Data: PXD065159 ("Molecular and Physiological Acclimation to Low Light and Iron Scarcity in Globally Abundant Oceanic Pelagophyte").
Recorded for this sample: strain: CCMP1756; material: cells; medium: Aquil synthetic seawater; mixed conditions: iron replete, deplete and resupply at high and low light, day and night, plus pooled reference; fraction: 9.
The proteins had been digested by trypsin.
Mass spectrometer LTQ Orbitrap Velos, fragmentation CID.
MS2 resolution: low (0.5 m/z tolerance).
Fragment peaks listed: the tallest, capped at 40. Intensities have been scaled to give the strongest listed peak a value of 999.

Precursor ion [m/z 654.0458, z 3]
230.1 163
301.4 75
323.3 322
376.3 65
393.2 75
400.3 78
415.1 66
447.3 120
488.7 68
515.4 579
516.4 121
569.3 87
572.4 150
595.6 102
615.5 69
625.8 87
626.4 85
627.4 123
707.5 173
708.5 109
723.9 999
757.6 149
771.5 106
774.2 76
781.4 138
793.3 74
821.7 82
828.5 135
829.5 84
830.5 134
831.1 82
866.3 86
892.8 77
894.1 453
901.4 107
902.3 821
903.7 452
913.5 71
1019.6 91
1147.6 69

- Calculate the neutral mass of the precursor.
  The value is 1959.116 Da, the product of (m/z − 1.00728) and 3.

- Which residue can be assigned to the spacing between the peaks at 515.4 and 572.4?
  The gap is 57.0, which matches glycine (G), residue mass 57.0.

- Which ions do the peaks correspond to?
  323.3 = y3++ +LK[TMT6plex]R; 1019.6 = y7+; 595.6 = y9++ +GL; 723.9 = y12++ +GAQ; 781.4 = y13++ +D; 301.4 = b1+ +[TMT6plex]-A; 400.3 = b2+ +V; 515.4 = b3+ +D; 572.4 = b4+ +G; 771.5 = b6+ +AQ; 828.5 = b7+ +G; 415.1 = b7++; 627.4 = y3-H2O+; 901.4 = y6-NH3+; 821.7 = y14-H2O++; 615.5 = a5+; 830.5 = y14++ or y5-NH3+; 516.4 = b3+ isotope; 829.5 = b7+ isotope

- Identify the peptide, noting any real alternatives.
  [TMT6plex]-AVDGAQGLTASDLK[TMT6plex]R - 99%

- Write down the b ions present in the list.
  b1, b2, b3, b4, b6 and b7.

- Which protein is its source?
  Uncharacterized protein (PECAL_2P14690, A0A8J2SEN4), residues 409 to 423.

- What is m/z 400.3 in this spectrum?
  m/z 400.3 is identified as b2+, representing the first 2 residues (AV), charge 1+.

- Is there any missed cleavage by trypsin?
  missed=1; after K14.